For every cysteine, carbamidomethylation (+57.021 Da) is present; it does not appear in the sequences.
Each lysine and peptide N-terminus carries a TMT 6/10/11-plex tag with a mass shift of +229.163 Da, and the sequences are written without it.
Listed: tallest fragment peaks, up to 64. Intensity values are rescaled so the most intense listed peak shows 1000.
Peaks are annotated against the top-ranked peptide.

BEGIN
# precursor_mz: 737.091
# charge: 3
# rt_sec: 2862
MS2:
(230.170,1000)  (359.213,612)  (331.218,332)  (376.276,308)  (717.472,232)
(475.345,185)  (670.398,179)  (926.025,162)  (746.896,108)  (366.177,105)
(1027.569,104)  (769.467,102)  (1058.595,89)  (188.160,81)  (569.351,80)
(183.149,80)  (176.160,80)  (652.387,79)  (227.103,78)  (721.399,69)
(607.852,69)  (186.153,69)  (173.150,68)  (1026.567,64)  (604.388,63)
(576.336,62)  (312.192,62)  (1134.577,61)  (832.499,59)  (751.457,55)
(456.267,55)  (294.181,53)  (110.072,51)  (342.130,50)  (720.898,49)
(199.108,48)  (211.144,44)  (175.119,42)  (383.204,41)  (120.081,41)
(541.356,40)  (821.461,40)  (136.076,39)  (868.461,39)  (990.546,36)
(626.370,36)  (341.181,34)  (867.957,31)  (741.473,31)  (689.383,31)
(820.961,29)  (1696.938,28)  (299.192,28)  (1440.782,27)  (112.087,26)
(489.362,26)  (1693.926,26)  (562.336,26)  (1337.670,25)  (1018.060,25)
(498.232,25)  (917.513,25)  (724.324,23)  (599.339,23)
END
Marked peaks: none made
Plausible peptides: no reliable match

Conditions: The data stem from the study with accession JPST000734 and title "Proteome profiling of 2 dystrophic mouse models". The sample was taken from Mus musculus. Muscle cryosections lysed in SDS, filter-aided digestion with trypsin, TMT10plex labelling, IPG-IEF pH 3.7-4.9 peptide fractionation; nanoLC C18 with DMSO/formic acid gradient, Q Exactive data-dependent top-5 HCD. The peptides come from proteins digested with trypsin. Instrument = Q Exactive; fragmentation = HCD.